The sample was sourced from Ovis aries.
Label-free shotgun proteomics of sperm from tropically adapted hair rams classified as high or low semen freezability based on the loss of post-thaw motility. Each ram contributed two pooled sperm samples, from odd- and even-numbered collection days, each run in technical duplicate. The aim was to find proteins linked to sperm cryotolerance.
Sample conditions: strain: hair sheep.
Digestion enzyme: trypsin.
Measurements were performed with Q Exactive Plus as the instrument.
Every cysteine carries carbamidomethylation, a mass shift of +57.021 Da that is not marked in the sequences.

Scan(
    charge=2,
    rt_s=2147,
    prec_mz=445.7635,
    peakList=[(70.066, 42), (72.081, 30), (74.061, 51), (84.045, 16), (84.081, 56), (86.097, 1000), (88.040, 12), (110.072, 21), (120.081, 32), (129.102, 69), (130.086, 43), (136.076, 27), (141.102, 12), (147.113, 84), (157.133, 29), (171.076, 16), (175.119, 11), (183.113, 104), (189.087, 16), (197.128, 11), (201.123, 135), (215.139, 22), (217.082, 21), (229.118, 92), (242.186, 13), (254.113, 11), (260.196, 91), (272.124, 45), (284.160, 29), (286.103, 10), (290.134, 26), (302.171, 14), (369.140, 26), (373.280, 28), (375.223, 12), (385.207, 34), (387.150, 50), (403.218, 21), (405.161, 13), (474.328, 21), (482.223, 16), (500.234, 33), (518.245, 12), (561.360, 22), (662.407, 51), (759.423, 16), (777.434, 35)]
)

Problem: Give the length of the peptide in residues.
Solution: The peptide is 8 residues long.

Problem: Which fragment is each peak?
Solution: 147.113: y1; 260.196: y2; 373.280: y3; 474.328: y4; 561.360: y5; 662.407: y6; 777.434: y7; 229.118: b2; 518.245: b5; 129.102: y1-H2O; 130.086: y1-NH3; 242.186: y2-H2O; 759.423: y7-H2O; 500.234: b5-H2O; 201.123: a2; 302.171: a3; 171.076: internal TS-H2O; 189.087: internal TS; 197.128: internal TL-H2O; 215.139: internal TL; 217.082: internal DT; 272.124: internal TST-H2O; 290.134: internal TST; 403.218: internal TSTL; 405.161: internal DTST; 74.061: imm T; 84.081: imm K-NH3; 86.097: imm L/I; 88.040: imm D

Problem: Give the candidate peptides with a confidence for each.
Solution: LDTSTLLK (confident)

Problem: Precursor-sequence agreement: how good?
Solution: Theoretical m/z = 445.7633, thus error = +0.4 ppm.